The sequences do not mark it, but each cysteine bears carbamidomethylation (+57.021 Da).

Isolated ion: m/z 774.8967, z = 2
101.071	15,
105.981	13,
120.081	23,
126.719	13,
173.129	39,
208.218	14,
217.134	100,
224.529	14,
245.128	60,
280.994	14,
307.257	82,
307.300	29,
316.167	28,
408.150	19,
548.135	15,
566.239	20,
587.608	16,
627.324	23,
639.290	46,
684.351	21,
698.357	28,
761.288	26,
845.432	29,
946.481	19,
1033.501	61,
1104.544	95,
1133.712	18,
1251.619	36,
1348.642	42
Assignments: [(120.081, "imm F"), (173.129, "a2"), (245.128, "y2-NH3"), (316.167, "internal PFA"), (627.324, "y5"), (698.357, "y6"), (845.432, "y7"), (946.481, "y8"), (1033.501, "y9"), (1104.544, "y10"), (1251.619, "y11"), (1348.642, "y12")]
Top candidate: TVPFASTFAAFFSR
Probability correct: 99%
Explained intensity: 50%
Residues the ladder does not order: T1-V2, A10-R14

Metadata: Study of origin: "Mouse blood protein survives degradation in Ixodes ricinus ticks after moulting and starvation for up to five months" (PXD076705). Biological source: Ixodes ricinus. The study asks whether mouse blood proteins taken up by Ixodes ricinus larvae persist through moulting into nymphs and during later starvation, which is relevant to alpha-Gal sensitisation by ticks. Larvae were fed on mice and moulted into nymphs, and pooled nymphs were analysed at 0, 10 and 20 weeks of starvation. Unfed larvae served as the negative control. The sample: material: whole tick protein extract (pooled ticks). The digesting enzyme was trypsin. Spectra were recorded on Q Exactive HF using HCD fragmentation.